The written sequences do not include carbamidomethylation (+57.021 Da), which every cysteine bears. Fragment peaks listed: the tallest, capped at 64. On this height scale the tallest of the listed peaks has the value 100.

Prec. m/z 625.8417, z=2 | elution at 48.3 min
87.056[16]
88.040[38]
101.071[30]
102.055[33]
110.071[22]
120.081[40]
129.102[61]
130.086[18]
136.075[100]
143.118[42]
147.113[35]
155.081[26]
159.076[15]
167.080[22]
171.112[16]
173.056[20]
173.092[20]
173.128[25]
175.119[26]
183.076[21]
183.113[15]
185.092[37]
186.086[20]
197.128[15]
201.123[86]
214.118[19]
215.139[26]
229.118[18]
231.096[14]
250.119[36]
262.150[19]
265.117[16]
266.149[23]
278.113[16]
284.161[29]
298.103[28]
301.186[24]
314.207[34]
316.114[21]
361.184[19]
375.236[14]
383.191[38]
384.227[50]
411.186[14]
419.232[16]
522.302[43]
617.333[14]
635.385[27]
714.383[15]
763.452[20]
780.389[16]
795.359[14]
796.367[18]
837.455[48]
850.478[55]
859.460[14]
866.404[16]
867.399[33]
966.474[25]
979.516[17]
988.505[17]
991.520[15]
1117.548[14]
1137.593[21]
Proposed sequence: LGTESQIFISR
Chance of being right: 99%
Elemental formula: C55H91N15O18 | Calculated monoisotopic mass: 1249.6667 Da | Intensity explained: 26% | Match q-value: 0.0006 | Protein: Rab GDP dissociation inhibitor beta (GDI2, P50395) | Residues: 392-402 | Organism: Homo sapiens | Precursor neutral mass: 1249.669 Da
Peak annotations: {"immonium Q": 101.071, "immonium E": 102.055, "immonium F": 120.081, "a2": 143.118, "b2": 171.112, "y1": 175.119, "y2": 262.150, "y3": 375.236, "b4-H2O": 383.191, "y4": 522.302, "parent-NH3²⁺": 617.333, "y5": 635.385, "y6": 763.452, "y7": 850.478, "y8": 979.516, "y10": 1137.593}

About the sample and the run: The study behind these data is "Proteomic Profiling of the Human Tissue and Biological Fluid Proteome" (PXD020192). The sample material stems from Homo sapiens. Experimental condition: material: medulla oblongata; clinical group: normal. Proteins were digested with trypsin. Mass spectrometer: Q Exactive HF. Fragmentation method: HCD.